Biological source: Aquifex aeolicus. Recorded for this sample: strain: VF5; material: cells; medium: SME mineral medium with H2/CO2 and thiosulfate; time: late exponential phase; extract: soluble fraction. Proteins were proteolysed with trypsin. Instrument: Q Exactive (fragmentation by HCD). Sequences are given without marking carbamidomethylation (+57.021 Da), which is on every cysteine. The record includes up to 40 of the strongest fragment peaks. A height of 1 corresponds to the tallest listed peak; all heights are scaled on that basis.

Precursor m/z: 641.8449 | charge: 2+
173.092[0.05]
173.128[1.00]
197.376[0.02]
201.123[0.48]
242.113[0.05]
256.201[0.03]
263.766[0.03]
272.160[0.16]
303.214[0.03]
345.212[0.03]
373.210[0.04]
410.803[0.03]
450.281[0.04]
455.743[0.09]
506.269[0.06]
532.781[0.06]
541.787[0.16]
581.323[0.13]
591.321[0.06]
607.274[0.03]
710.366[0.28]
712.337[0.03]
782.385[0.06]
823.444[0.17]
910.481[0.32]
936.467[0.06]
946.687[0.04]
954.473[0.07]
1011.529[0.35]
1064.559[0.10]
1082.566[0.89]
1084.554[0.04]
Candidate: TVATSIEMFRK
Certainty: 0.99
Molecular formula: C56H95N15O17S
Calculated monoisotopic mass: 1281.6751 Da
Share of listed intensity explained: 90%
Bonds covered: 9 of 10
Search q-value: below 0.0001
Protein's organism: Aquifex aeolicus
Neutral mass: 1281.675 Da
Peak assignments: 303.214 is y_2, 450.281 is y_3, 581.323 is y_4, 710.366 is y_5, 823.444 is y_6, 910.481 is y_7, 455.743 is y_7(2+), 1011.529 is y_8, 506.269 is y_8(2+), 1082.566 is y_9, 541.787 is y_9(2+), 591.321 is y_10(2+), 201.123 is b_2, 272.160 is b_3, 373.210 is b_4, 1064.559 is y_9-H2O, 532.781 is y_9-H2O(2+), 173.128 is a_2, 345.212 is a_4, 173.092 is int(AT)